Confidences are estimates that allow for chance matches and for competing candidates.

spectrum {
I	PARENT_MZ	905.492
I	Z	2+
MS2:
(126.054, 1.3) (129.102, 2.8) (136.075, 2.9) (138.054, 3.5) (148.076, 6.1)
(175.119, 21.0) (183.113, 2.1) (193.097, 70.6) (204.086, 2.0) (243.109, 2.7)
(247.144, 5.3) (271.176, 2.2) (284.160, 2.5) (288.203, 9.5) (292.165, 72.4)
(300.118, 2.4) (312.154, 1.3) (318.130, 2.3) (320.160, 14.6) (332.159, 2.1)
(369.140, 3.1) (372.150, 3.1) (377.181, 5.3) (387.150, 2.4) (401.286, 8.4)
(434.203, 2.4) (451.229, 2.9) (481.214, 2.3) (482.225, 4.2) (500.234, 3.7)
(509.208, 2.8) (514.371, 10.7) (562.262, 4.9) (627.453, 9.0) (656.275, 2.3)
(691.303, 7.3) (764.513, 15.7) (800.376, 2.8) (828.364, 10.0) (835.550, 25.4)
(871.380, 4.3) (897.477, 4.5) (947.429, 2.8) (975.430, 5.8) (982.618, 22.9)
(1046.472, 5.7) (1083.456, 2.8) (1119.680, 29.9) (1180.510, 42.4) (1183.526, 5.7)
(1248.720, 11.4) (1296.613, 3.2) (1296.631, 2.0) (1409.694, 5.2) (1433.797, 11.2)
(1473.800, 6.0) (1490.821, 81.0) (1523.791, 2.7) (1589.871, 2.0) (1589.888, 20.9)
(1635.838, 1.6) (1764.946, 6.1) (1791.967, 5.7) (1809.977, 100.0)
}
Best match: [+57.0215]-YVGGQEHFAHLLILR
Confidence in the match: good
Modifications: carbamidomethylation on the N-terminus
Molecular formula: C84H128N24O21
Intensity explained: 82%
Cleavages seen: 14 of 14
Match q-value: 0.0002
From protein: Alpha-1-acid glycoprotein 1 (ORM1, P02763)
Protein's organism: Homo sapiens
Residues the ladder does not order: none
Fragment assignments: {"immonium Y": 136.08, "y1": 175.12, "a1": 193.10, "internal GGQ": 243.11, "y2-NH3": 271.18, "y2": 288.20, "a2": 292.17, "b2": 320.16, "internal GGQE": 372.15, "b3": 377.18, "y3": 401.29, "b4": 434.20, "y4": 514.37, "b5": 562.26, "y5": 627.45, "b6": 691.30, "y6": 764.51, "b7": 828.36, "y7": 835.55, "a8": 947.43, "b8": 975.43, "y8": 982.62, "b9": 1046.47, "y9": 1119.68, "b10": 1183.53, "y10": 1248.72, "b11": 1296.61, "b12": 1409.69, "y12": 1433.80, "y13-NH3": 1473.80, "y13": 1490.82, "y14": 1589.89, "p": 1809.98}

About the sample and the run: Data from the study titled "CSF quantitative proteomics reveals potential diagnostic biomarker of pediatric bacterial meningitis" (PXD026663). Biological source: Homo sapiens. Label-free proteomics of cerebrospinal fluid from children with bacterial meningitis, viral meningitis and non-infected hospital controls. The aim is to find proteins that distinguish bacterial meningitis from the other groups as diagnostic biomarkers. Sample details: material: cerebrospinal fluid. The proteins were cleaved with trypsin. The mass spectrometer used for acquisition was Q Exactive. Fragment m/z values are singly charged equivalents where a charge could be assigned, and as recorded otherwise.